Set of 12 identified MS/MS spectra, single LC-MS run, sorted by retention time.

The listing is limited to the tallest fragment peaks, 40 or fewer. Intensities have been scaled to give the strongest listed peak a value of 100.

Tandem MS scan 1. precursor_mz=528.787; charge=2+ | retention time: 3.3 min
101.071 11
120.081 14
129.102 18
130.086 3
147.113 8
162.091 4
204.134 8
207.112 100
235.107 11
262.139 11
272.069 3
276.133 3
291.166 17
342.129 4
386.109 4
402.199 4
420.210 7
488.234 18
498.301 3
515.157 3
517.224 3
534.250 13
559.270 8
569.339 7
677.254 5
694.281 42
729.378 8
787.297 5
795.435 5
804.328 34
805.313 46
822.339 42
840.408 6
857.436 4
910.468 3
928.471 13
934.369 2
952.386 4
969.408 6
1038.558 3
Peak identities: 101.071 immonium Q, 129.102 y1-H2O, 130.086 y1-NH3, 147.113 y1, 262.139 y2, 342.129 internal-PED, 488.234 y4, 498.301 b5, 559.270 y5, 569.339 b6, 729.378 y7, 795.435 b8, 840.408 y8-NH3, 857.436 y8, 910.468 b9, 928.471 y9
Assignment: KAQGIAPEDK (99%)
Elemental formula: C45H77N13O16
Calculated monoisotopic mass: 1055.5611 Da
Likely also present: SFQC[Carbamidomethyl]NESGK (2+), giving 204.134 y2, 235.107 b2, 291.166 y3, 420.210 y4, 534.250 y5, 694.281 y6, 822.339 y7, 969.408 y8

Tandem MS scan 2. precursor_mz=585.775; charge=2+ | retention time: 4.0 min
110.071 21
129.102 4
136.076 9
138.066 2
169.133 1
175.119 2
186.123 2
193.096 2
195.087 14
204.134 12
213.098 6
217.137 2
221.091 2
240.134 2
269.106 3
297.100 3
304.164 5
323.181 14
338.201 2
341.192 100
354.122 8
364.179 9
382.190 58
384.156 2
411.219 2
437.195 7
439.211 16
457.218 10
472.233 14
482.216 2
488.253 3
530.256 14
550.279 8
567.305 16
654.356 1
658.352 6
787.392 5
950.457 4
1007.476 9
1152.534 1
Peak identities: 136.076 immonium Y, 175.119 y1, 193.096 a2, 221.091 b2, 304.164 y2, 384.156 b3, 530.256 y4, 658.352 y5, 787.392 y6, 950.457 y7, 1007.476 y8
Assignment: YGYEKPEER (90%)
Elemental formula: C52H75N13O18
Calculated monoisotopic mass: 1169.5353 Da

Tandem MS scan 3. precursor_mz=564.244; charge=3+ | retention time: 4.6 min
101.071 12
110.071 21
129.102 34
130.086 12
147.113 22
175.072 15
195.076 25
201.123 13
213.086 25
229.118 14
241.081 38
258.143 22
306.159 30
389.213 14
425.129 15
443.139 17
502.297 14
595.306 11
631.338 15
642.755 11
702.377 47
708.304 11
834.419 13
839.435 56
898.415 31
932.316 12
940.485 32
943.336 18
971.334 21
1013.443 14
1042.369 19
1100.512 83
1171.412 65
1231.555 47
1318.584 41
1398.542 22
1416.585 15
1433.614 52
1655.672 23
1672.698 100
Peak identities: 101.071 a1, 110.071 immonium H, 129.102 y1-H2O, 130.086 y1-NH3, 147.113 y1, 241.081 b2-NH3, 258.143 y2-NH3, 389.213 y3, 443.139 b4-NH3, 502.297 y4, 631.338 y5, 642.755 b11-H2O²⁺, 702.377 y6, 708.304 y12-H2O²⁺, 839.435 y7, 940.485 y8, 971.334 b8-H2O, 1042.369 b9-H2O, 1100.512 y9, 1171.412 b10-H2O, 1231.555 y10, 1318.584 y11, 1398.542 b12-H2O, 1416.585 y12-NH3, 1433.614 y12
Assignment: QEDSMC[Carbamidomethyl]THAEINQK (99%)
Elemental formula: C66H107N21O27S2
Calculated monoisotopic mass: 1689.7087 Da

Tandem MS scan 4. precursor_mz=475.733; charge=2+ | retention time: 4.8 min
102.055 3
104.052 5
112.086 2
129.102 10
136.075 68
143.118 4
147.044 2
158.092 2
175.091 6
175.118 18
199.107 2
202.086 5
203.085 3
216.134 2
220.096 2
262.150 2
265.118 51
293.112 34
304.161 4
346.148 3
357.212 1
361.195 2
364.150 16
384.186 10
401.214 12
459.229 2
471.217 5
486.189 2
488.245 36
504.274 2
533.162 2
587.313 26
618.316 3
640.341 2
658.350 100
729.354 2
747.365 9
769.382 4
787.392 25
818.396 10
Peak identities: 102.055 immonium E, 112.086 immonium R-NH3, 136.075 immonium Y, 158.092 y1-NH3, 175.118 y1, 265.118 a2, 293.112 b2, 304.161 y2, 364.150 b3, 384.186 y3-NH3, 401.214 y3, 471.217 y4-NH3, 488.245 y4, 587.313 y5, 640.341 y6-H2O, 658.350 y6, 769.382 y7-H2O, 787.392 y7
Assignment: YEAVSPER (99%)
Elemental formula: C41H63N11O15
Calculated monoisotopic mass: 949.4505 Da
Likely also present: MAENELSR (2+), giving 203.085 b2, 262.150 y2, 504.274 y4, 618.316 y5, 747.365 y6, 818.396 y7

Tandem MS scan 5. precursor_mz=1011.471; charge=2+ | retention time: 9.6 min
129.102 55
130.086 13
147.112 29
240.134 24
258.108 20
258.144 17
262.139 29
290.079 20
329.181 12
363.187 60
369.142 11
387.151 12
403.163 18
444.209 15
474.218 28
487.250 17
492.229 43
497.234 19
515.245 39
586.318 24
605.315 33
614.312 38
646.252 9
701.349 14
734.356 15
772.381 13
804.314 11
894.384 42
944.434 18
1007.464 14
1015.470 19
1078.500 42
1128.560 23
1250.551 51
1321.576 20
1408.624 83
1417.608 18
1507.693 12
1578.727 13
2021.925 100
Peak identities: 129.102 y1-H2O, 130.086 y1-NH3, 147.112 y1, 240.134 b2-H2O, 258.108 internal-GEA, 258.144 b2, 262.139 y2, 290.079 internal-C[Carbamidomethyl]E, 329.181 internal-AVSA, 363.187 y3, 387.151 internal-EGEA, 403.163 internal-LC[Carbamidomethyl]E, 444.209 b4, 474.218 y4-H2O, 487.250 a5, 492.229 y4, 497.234 b5-H2O, 515.245 b5, 586.318 a6, 605.315 y5, 614.312 b6, 701.349 b7, 734.356 y6, 772.381 b8, 894.384 y7, 944.434 b10, 1007.464 y8, 1015.470 b11, 1078.500 y9, 1128.560 b12, 1250.551 y11, 1321.576 y12, 1408.624 y13, 1417.608 b14, 1507.693 y14, 1578.727 y15, 2021.925 prec
Assignment: KEGEAVSAGDALC[Carbamidomethyl]EIETDK (99%)
Elemental formula: C82H136N22O35S
Calculated monoisotopic mass: 2020.9259 Da

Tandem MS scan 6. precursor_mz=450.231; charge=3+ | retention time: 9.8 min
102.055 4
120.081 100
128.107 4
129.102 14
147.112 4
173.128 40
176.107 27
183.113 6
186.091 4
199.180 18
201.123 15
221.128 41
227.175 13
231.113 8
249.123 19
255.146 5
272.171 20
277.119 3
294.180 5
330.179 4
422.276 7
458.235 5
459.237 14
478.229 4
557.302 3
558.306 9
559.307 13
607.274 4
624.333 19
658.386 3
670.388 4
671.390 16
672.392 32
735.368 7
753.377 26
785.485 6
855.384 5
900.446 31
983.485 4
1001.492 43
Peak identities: 102.055 immonium E, 120.081 immonium F, 129.102 y1-H2O, 147.112 y1, 173.128 internal-TV-CO, 183.113 internal-TV-H2O, 201.123 internal-TV, 221.128 a2, 231.113 b2-H2O, 249.123 b2, 277.119 internal-FE, 294.180 y2, 330.179 b3-H2O, 422.276 y3, 478.229 internal-SDKF, 624.333 y5, 735.368 y6-H2O, 753.377 y6, 900.446 y7, 983.485 y8-H2O, 1001.492 y8
Assignment: FTVTFESDKFK (99%)
Elemental formula: C64H93N13O19
Calculated monoisotopic mass: 1347.6711 Da

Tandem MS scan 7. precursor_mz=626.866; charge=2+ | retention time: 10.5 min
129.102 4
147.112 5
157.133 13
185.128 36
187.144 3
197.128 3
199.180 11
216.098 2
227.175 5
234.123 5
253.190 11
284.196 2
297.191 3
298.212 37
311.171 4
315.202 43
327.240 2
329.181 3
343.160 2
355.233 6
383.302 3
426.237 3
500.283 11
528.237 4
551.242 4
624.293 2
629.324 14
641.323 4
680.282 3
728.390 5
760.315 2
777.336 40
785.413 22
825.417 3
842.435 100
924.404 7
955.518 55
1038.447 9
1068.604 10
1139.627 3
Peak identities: 129.102 y1-H2O, 147.112 y1, 157.133 a2, 185.128 b2, 199.180 internal-IL-CO, 227.175 internal-IL, 284.196 internal-ILG, 297.191 y3-H2O, 298.212 b3, 315.202 y3, 343.160 internal-GGVE, 355.233 internal-AILG, 426.237 y4-NH3, 500.283 y5, 629.324 y6, 728.390 y7, 785.413 y8, 842.435 y9, 955.518 y10, 1068.604 y11
Assignment: LAILGGVEGQPAK (99%)
Elemental formula: C56H97N15O17
Calculated monoisotopic mass: 1251.7187 Da

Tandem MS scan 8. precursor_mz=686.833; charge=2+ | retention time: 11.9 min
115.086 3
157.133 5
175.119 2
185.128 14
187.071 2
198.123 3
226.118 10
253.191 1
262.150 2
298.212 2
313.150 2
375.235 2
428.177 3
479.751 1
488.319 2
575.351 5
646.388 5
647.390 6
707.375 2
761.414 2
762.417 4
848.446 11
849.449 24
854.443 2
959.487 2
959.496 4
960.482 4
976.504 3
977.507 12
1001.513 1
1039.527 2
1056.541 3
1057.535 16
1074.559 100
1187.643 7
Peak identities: 187.071 b2, 707.375 y6, 854.443 y7, 1001.513 y8
Assignment: GEANFFTSQMIK (90%)
Elemental formula: C61H93N15O19S
Calculated monoisotopic mass: 1371.6493 Da

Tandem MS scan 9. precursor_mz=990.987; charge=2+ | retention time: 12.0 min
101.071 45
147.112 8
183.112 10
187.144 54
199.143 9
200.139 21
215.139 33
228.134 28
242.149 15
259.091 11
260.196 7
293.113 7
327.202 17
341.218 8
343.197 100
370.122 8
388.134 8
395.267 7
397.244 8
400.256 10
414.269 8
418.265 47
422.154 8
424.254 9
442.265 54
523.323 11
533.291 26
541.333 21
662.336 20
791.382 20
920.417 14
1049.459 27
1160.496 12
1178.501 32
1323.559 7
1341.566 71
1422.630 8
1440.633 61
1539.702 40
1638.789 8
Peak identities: 101.071 immonium Q, 147.112 y1, 187.144 a2, 199.143 internal-VV, 200.139 internal-QV-CO, 215.139 b2, 228.134 internal-QV, 242.149 internal-LQ, 259.091 internal-EE, 260.196 y2, 293.113 internal-YE, 327.202 internal-QVV, 341.218 internal-LQV, 343.197 b3, 370.122 internal-EEE-H2O, 388.134 internal-EEE, 400.256 y4-H2O, 414.269 a4, 418.265 y4, 422.154 internal-YEE, 424.254 b4-H2O, 442.265 b4, 523.323 b5-H2O, 533.291 y5, 541.333 b5, 662.336 y6, 791.382 y7, 920.417 y8, 1049.459 y9, 1160.496 y10-H2O, 1178.501 y10, 1323.559 y11-H2O, 1341.566 y11, 1422.630 y12-H2O, 1440.633 y12, 1539.702 y13
Assignment: TLQVVVYEEEEEDGTLK (99%)
Elemental formula: C86H137N19O34
Calculated monoisotopic mass: 1979.9575 Da

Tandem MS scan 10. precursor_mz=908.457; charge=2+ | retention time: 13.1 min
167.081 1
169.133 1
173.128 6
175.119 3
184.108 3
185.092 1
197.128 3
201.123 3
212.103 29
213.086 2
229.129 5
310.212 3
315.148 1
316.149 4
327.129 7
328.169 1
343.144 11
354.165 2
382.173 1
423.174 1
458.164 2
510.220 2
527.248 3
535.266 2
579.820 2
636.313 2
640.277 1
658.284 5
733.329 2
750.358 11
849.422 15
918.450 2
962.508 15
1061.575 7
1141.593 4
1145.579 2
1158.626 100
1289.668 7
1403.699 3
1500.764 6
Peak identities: 169.133 internal-PV-CO, 173.128 a2, 175.119 y1, 184.108 internal-PN-CO, 185.092 internal-DP-CO, 197.128 internal-PV, 201.123 b2, 212.103 internal-PN, 213.086 internal-DP, 310.212 internal-PVI, 316.149 b3, 327.129 internal-DPN, 328.169 internal-MPV, 343.144 internal-PNM, 510.220 b5-NH3, 527.248 b5, 535.266 y4, 579.820 y10²⁺, 636.313 y5, 640.277 b6-H2O, 658.284 b6, 733.329 y6-NH3, 750.358 y6, 849.422 y7, 962.508 y8, 1061.575 y9, 1141.593 y10-NH3, 1158.626 y10, 1289.668 y11, 1403.699 y12, 1500.764 y13
Assignment: SLDPNMPVIVNTC[Carbamidomethyl]SLR (99%)
Elemental formula: C76H130N22O25S2
Calculated monoisotopic mass: 1814.9019 Da

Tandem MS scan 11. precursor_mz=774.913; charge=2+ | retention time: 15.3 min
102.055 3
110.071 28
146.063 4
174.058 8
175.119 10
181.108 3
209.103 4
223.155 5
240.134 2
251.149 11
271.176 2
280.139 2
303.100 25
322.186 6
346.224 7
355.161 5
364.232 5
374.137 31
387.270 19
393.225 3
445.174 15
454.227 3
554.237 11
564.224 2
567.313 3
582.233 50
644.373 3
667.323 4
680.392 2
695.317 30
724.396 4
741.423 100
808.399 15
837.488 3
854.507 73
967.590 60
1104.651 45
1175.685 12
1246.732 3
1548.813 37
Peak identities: 102.055 immonium E, 110.071 immonium H, 146.063 a1, 174.058 b1, 175.119 y1, 181.108 internal-AH-CO, 209.103 internal-AH, 223.155 internal-HL-CO, 240.134 internal-PAA, 251.149 internal-HL, 271.176 y2-NH3, 280.139 internal-AAH, 303.100 b2, 322.186 internal-AHL, 355.161 internal-PAAD, 364.232 internal-HLL, 374.137 b3, 387.270 y3, 393.225 internal-AAHL, 445.174 b4, 454.227 internal-PAADV, 554.237 a5, 564.224 b5-H2O, 567.313 internal-PAADVL, 582.233 b5, 644.373 y6, 667.323 a6, 695.317 b6, 724.396 y7-NH3, 741.423 y7, 808.399 b7, 837.488 y8-NH3, 854.507 y8, 967.590 y9, 1104.651 y10, 1175.685 y11, 1246.732 y12, 1548.813 prec
Assignment: [Acetyl]-MEAAHLLPAADVLR (99%)
Elemental formula: C68H113N19O20S
Calculated monoisotopic mass: 1547.8130 Da

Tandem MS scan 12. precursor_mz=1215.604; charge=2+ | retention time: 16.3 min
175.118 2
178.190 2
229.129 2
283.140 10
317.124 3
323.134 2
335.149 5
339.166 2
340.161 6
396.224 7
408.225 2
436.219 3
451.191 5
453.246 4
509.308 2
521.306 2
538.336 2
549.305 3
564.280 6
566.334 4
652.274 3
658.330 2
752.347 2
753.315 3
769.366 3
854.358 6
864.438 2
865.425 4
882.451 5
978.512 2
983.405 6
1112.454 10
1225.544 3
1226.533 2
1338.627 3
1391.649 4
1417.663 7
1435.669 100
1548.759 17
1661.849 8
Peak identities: 175.118 y1, 283.140 internal-QGP, 335.149 y2, 340.161 internal-QGPG, 396.224 internal-PGQL, 509.308 internal-PGQLI, 652.274 y5, 752.347 b8-NH3, 753.315 y6, 769.366 b8, 854.358 y7, 864.438 b9-H2O, 865.425 b9-NH3, 882.451 b9, 978.512 b10-NH3, 983.405 y8, 1112.454 y9, 1225.544 y10, 1338.627 y11, 1417.663 y12-H2O, 1435.669 y12, 1548.759 y13, 1661.849 y14
Assignment: LGMQGPGQLIPLIEETTSTEC[Carbamidomethyl]R (99%)
Elemental formula: C102H172N28O36S2
Calculated monoisotopic mass: 2429.1930 Da

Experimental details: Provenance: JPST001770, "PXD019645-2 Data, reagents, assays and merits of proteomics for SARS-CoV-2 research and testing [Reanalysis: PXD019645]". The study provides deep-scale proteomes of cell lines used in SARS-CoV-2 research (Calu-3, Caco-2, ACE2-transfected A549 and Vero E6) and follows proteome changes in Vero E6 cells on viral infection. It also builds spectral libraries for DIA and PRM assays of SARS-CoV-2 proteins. The digesting enzyme was trypsin. Spectra from Orbitrap Fusion Lumos.